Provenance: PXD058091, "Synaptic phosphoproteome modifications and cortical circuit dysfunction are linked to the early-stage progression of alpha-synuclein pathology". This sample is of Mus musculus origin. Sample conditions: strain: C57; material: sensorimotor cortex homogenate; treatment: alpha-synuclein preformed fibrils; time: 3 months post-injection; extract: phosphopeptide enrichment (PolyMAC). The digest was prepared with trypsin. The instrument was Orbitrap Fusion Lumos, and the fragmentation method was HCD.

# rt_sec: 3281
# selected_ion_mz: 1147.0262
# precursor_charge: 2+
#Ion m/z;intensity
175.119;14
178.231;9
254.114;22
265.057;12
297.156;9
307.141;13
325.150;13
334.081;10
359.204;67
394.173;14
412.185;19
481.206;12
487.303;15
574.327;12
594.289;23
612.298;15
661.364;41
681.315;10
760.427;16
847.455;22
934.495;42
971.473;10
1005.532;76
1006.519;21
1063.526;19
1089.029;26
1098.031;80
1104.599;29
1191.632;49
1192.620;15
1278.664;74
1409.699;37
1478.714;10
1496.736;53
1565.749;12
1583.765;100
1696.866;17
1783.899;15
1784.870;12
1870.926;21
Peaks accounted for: 175.119 [y1+ +R] | 359.204 [y3+ +PS] | 487.303 [y4+ +K] | 574.327 [y5+ +S] | 661.364 [y6+ +S] | 760.427 [y7+ +V] | 847.455 [y8+ +S] | 934.495 [y9+ +S] | 1005.532 [y10+ +A] | 1104.599 [y11+ +V] | 1191.632 [y12+ +S] | 1278.664 [y13+ +S] | 1409.699 [y14+ +M] | 1496.736 [y15+ +S] | 1583.765 [y16+ +S] | 1696.866 [y17+ +L] | 1783.899 [y18+ +S] | 1870.926 [y19+ +S] | 971.473 [y20++ +A] | 1063.526 [y22++ +PS] | 265.057 [b2+ +S[+79.9663]P] | 1478.714 [y15-H2O+] | 1565.749 [y16-H2O+] | 254.114 [b3-H3PO4+] | 334.081 [b3-H2O+] | 325.150 [b4-H3PO4+] | 412.185 [b5-H3PO4+] | 612.298 [b7-H3PO4+] | 1098.031 [parent-H3PO4++]
Top hit: S[+79.9663]PSASSLSSMSSVASSVSSKPSR (confidence 0.80) or SPS[+79.9663]ASSLSSMSSVASSVSSKPSR (confidence 0.20)
The peaks do not settle the modification site.
Taxon: Mus musculus